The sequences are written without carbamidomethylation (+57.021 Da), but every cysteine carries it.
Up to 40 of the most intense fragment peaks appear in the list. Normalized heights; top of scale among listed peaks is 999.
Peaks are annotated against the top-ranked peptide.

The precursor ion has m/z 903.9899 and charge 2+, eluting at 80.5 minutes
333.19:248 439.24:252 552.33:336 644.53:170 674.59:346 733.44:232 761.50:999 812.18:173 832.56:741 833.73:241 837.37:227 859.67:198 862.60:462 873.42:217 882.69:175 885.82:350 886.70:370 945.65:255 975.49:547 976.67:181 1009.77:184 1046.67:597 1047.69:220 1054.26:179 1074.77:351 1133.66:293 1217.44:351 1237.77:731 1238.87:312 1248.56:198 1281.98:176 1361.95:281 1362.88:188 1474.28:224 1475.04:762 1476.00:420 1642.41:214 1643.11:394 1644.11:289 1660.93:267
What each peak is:
| m/z | ion |
|---|---|
| 333.19 | y3 +SVK |
| 674.59 | y6 +DIL |
| 761.50 | y7 +S |
| 832.56 | y8 +A |
| 945.65 | y9 +L |
| 1074.77 | y10 +E |
| 1237.77 | y11 +Y |
| 733.44 | b6 |
| 862.60 | b7 +E |
| 975.49 | b8 +L |
| 1046.67 | b9 +A |
| 1133.66 | b10 +S |
| 1248.56 | b11 +D |
| 1361.95 | b12 +I |
| 1475.04 | b13 +L |
| 1660.93 | b15 +SV |
| 439.24 | b4-H2O |
| 552.33 | b5-H2O |
| 833.73 | y8 M+1 |
| 976.67 | b8 M+1 |
| 1047.69 | b9 M+1 |
| 1238.87 | y11 M+1 |
| 1362.88 | b12 M+1 |
| 1476.00 | b13 M+1 |
Call: (+26.02)-TELSIYELASDILSVK
Confidence: 0.90
Calculated monoisotopic mass: 1805.9662 Da
Mass error: -0.6 ppm
Intensity explained: 71%
Bond coverage: 10 of 15
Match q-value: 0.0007
Stretches of unproven order: T1-I5, S14-V15

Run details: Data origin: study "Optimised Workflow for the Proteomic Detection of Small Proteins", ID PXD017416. This sample is of Bacillus subtilis subsp. subtilis str. 168 origin. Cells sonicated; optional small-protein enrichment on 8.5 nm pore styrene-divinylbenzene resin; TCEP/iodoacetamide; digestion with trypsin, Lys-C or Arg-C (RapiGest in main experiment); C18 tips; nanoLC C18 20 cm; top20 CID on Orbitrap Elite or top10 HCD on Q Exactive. The protein sample was treated with trypsin for digestion. Dissociation method: CID. The fragment scans are low resolution (about ±0.5 m/z).